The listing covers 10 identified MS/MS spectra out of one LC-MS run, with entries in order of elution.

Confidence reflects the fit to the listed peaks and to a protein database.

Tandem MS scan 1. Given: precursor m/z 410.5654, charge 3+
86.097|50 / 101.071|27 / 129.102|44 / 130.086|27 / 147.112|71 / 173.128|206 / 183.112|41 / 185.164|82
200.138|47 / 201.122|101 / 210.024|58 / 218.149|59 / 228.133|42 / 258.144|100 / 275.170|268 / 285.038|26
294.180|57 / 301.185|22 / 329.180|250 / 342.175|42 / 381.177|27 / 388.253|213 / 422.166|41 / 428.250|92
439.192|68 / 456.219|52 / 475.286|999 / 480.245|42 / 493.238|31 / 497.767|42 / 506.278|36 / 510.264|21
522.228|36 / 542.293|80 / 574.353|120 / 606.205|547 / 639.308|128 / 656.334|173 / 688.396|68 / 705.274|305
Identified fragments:
147.112 y1
218.149 y2
275.170 y3
388.253 y4
475.286 y5
574.353 y6
688.396 y7
201.122 b2
329.180 b3
428.250 b4
542.293 b5
656.334 b6
129.102 y1-H2O
130.086 y1-NH3
200.138 y2-H2O
258.144 y3-NH3
506.278 y10-H2O++
183.112 b2-H2O
639.308 b6-NH3
173.128 a2
301.185 a3
228.133 int VQ
342.175 int QVN
456.219 int QVNN
86.097 immonium L/I
101.071 immonium Q
Sequence: TVQVNNVSLGAK
Conf.: firm, 99%
Modified residues: none
Molecular formula: C52H92N16O18
Neutral mass: 1228.674 Da

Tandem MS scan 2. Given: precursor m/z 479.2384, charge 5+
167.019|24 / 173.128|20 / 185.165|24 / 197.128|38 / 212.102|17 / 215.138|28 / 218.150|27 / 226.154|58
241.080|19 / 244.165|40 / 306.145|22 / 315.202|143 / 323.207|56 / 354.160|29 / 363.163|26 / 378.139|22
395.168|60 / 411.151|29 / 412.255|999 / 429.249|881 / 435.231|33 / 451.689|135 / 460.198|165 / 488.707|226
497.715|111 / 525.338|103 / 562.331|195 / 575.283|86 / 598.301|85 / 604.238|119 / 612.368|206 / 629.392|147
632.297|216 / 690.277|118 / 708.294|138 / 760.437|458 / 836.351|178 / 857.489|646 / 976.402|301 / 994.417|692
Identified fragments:
218.150 y2
315.202 y3
412.255 y4
525.338 y5
612.368 y6
395.168 b3
708.294 b6
836.351 b7
994.417 b9
497.715 b9++
241.080 b2-NH3
378.139 b3-NH3
604.238 b5-NH3
690.277 b6-H2O
460.198 b8-H2O++
976.402 b9-H2O
488.707 b9-H2O++
226.154 int PK
323.207 int PPK
Sequence: QEHPESQTGIEESTNLSLPPKA
Conf.: good, 90%
Modified residues: none
Molecular formula: C101H162N28O39
Neutral mass: 2391.156 Da

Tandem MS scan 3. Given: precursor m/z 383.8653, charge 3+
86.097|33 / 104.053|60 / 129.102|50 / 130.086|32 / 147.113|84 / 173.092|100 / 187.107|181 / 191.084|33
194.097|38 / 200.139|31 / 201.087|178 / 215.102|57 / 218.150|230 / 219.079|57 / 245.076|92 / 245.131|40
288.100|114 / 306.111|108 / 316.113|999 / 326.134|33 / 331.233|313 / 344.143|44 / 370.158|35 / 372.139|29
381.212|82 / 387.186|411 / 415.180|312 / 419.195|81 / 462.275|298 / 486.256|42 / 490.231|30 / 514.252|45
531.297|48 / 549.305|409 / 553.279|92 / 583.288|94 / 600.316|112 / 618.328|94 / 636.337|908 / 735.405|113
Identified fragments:
147.113 y1
218.150 y2
331.233 y3
462.275 y4
549.305 y5
636.337 y6
735.405 y7
201.087 b2
316.113 b3
415.180 b4
514.252 b5
129.102 y1-H2O
130.086 y1-NH3
200.139 y2-H2O
531.297 y5-H2O
618.328 y6-H2O
173.092 a2
387.186 a4
486.256 a5
187.107 int VS
191.084 int SM-CO
215.102 int DV
219.079 int SM
245.076 int ED
245.131 int ML
288.100 int SSM-H2O
306.111 int SSM
326.134 int EDV-H2O
344.143 int EDV
419.195 int SSML
86.097 immonium L/I
104.053 immonium M
Sequence: AEDVVSSMLAK
Conf.: firm, 99%
Modified residues: none
Molecular formula: C48H84N12O18S
Neutral mass: 1148.574 Da

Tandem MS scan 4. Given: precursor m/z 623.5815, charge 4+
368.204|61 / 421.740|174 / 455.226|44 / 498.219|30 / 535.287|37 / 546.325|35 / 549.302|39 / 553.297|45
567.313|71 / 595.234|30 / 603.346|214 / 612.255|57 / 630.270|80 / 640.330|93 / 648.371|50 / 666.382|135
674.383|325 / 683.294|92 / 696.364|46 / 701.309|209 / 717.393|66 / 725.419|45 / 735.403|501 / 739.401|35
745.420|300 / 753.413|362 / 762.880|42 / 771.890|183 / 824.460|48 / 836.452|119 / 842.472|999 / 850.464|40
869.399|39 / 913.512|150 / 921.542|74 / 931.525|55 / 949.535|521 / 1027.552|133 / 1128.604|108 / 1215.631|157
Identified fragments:
546.325 y5
603.346 y6
674.383 y7
745.420 y8
842.472 y9
421.740 y9++
913.512 y10
1027.552 y11
1128.604 y12
1215.631 y13
771.890 y16++
567.313 b6
666.382 b7
753.413 b8
850.464 b9
949.535 b10
824.460 y9-H2O
762.880 y16-H2O++
549.302 b6-H2O
648.371 b7-H2O
735.403 b8-H2O
931.525 b10-H2O
725.419 a8
921.542 a10
455.226 int PAAGSA
553.297 int PPTASV
630.270 int PTESTN
Sequence: LPPTASVSPVPTESTNAPAAGSAIQK
Conf.: firm, 98%
Modified residues: none
Molecular formula: C108H179N29O38
Neutral mass: 2490.297 Da

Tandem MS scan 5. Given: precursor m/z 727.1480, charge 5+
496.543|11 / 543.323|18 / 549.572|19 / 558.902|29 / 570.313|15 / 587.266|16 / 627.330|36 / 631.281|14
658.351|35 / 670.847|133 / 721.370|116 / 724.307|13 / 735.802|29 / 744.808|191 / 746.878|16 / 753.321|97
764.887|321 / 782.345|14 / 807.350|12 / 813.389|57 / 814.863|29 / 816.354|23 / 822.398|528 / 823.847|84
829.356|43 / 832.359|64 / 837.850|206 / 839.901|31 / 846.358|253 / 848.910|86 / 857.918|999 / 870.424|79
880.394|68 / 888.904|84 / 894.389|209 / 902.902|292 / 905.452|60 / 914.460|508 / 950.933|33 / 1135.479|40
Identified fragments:
658.351 y6
870.424 y8
570.313 y10++
627.330 y11++
670.847 y12++
721.370 y13++
764.887 y14++
822.398 y15++
857.918 y16++
914.460 y17++
753.321 b12++
846.358 b13++
902.902 b14++
813.389 y15-H2O++
848.910 y16-H2O++
905.452 y17-H2O++
724.307 b6-NH3
1135.479 b9-NH3
744.808 b12-NH3++
837.850 b13-NH3++
894.389 b14-NH3++
950.933 b15-NH3++
Sequence: QDFNHVHHHHTDWIIADSTSNIRPDELSGPR
Conf.: good, 90%
Modified residues: none
Molecular formula: C157H231N51O50
Neutral mass: 3630.704 Da

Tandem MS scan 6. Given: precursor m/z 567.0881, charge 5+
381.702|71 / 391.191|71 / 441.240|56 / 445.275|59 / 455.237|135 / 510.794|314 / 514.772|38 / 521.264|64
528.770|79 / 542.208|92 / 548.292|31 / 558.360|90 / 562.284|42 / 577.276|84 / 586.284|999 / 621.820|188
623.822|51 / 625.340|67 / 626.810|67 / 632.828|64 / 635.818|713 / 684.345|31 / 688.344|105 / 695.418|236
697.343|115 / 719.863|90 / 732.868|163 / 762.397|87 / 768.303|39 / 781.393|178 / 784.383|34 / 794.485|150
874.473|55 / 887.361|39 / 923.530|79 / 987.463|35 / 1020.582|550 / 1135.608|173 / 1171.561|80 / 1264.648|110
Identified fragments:
445.275 y4
558.360 y5
695.418 y6
794.485 y7
923.530 y8
1020.582 y9
510.794 y9++
1135.608 y10
1264.648 y11
632.828 y11++
697.343 y12++
732.868 y13++
781.393 y14++
521.264 y14+++
625.340 b5
762.397 b6
381.702 b6++
455.237 b7++
528.770 b8++
1171.561 b9
586.284 b9++
391.191 b9+++
635.818 b10++
684.345 b11++
719.863 b12++
784.383 b13++
623.822 y11-H2O++
688.344 y12-H2O++
577.276 b9-H2O++
626.810 b10-H2O++
542.208 int PAEED
Sequence: RKPQDHFFDVPAEEDPEVHLGQLK
Conf.: firm, 99%
Modified residues: none
Molecular formula: C127H191N35O39
Neutral mass: 2830.404 Da

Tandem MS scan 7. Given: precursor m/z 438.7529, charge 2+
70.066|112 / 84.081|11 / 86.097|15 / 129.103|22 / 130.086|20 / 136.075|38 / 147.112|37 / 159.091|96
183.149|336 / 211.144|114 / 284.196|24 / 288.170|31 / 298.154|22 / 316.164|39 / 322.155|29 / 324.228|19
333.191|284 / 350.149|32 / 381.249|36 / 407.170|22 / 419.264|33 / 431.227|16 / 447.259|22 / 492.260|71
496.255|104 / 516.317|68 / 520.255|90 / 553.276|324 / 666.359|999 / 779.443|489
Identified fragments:
147.112 y1
333.191 y2
496.255 y3
666.359 y5
211.144 b2
381.249 b4
129.103 y1-H2O
130.086 y1-NH3
316.164 y2-NH3
183.149 a2
322.155 int YW-CO
350.149 int YW
431.227 int PVAY
520.255 int VAYW
70.066 immonium P
84.081 immonium K-NH3
86.097 immonium L/I
136.075 immonium Y
159.091 immonium W
Sequence: IPVAYWK
Conf.: good, 95%
Modified residues: none
Molecular formula: C45H65N9O9
Neutral mass: 875.491 Da

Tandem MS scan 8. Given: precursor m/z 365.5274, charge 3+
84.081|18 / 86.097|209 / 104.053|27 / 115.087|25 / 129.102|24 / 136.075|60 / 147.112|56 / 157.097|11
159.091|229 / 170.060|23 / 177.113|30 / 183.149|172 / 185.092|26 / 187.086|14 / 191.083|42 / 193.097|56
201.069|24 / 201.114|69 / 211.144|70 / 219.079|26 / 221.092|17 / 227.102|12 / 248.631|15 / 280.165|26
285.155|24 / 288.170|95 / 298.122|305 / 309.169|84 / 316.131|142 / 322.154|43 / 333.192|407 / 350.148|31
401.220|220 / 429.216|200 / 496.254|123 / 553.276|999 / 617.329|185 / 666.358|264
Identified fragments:
147.112 y1
333.192 y2
496.254 y3
248.631 y3++
553.276 y4
666.358 y5
219.079 b2
316.131 b3
429.216 b4
129.102 y1-H2O
201.069 b2-H2O
298.122 b3-H2O
191.083 a2
401.220 a4
157.097 int SP-CO
183.149 int PI-CO
185.092 int SP
193.097 int GY-CO
211.144 int PI
221.092 int GY
322.154 int YW-CO
350.148 int YW
84.081 immonium K-NH3
86.097 immonium L/I
104.053 immonium M
136.075 immonium Y
159.091 immonium W
Sequence: MSPILGYWK
Conf.: firm, 99%
Modified residues: none
Molecular formula: C53H79N11O12S
Neutral mass: 1093.560 Da

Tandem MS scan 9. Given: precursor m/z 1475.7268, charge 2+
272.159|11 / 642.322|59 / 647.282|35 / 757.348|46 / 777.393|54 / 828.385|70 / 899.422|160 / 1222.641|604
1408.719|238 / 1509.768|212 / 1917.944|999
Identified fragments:
642.322 y6
757.348 y7
828.385 y8
899.422 y9
1222.641 y12
1408.719 y13
1509.768 y14
272.159 b3
777.393 b7
647.282 b6-NH3
Sequence: SALMFNLQEPYFTWPLIAADGGYAFK
Conf.: good, 90%
Modified residues: none
Molecular formula: C142H200N30O37S
Neutral mass: 2949.439 Da

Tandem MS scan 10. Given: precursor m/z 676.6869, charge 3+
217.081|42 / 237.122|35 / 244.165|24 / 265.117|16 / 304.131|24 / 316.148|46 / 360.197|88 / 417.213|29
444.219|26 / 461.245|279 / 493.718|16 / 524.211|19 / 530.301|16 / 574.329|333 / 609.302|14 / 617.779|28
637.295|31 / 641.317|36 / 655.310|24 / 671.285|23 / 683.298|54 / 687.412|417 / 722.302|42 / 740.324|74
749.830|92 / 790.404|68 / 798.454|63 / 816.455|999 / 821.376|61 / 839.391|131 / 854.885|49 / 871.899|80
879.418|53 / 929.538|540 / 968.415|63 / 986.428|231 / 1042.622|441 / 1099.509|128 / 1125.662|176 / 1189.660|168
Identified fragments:
360.197 y3
461.245 y4
574.329 y5
687.412 y6
816.455 y7
929.538 y8
1042.622 y9
1189.660 y10
217.081 b2
316.148 b3
683.298 b6
740.324 b7
839.391 b8
986.428 b9
1099.509 b10
444.219 y4-NH3
1125.662 y10-CH4SO
821.376 b8-H2O
968.415 b9-H2O
655.310 a6
304.131 int GVM(+15.99)
417.213 int GVM(+15.99)L
Sequence: TDVFGYGVM(+15.99)LLELITGQR
Conf.: firm, 99%
Modified residues: oxidation on M9
Molecular formula: C91H146N22O28S
Neutral mass: 2027.039 Da

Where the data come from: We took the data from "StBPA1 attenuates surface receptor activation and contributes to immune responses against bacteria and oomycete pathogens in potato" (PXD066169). The origin of the sample is Solanum tuberosum. Sample details: material: recombinant protein (GST-StBPA) in vitro kinase reaction; treatment: MBP-StBAK1 kinase domain. The protein sample was treated with trypsin for digestion. Run on Q Exactive.